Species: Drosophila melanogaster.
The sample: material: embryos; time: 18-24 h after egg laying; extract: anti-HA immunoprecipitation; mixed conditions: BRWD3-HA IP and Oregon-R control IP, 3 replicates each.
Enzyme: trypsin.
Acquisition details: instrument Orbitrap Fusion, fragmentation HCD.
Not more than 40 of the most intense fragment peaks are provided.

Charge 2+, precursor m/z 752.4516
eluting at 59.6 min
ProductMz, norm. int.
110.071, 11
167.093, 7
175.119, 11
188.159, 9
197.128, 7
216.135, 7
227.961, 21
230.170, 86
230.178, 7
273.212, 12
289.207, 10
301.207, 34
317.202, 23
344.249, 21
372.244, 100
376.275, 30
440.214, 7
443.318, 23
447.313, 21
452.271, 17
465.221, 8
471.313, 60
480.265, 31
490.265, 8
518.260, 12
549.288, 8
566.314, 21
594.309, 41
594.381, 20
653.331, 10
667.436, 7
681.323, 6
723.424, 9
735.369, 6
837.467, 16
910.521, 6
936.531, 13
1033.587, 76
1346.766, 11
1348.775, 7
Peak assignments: VP internal (197.13), intact tag (230.17), a1+ (273.21), b1+ (301.21), a2+ (344.25), b2+ (372.24), y1+ (376.28), PVNE internal (440.21), a3+ (443.32), y2+ (447.31), b3+ (471.31), y3+ (594.38), b5+ (667.44), y4+ (723.42), y5+ (837.47), b7+ (910.52), y6+ (936.53), y7+ (1033.59)
Best hit: [+229.1629]-AAVPVNEFAK[+229.1629]
Certainty: 0.99
Calculated mass: 1502.8863 Da
Precursor error: +1.6 ppm
Share of listed intensity explained: 65%
Bonds covered: 9 of 9
Precursor neutral mass: 1502.889 Da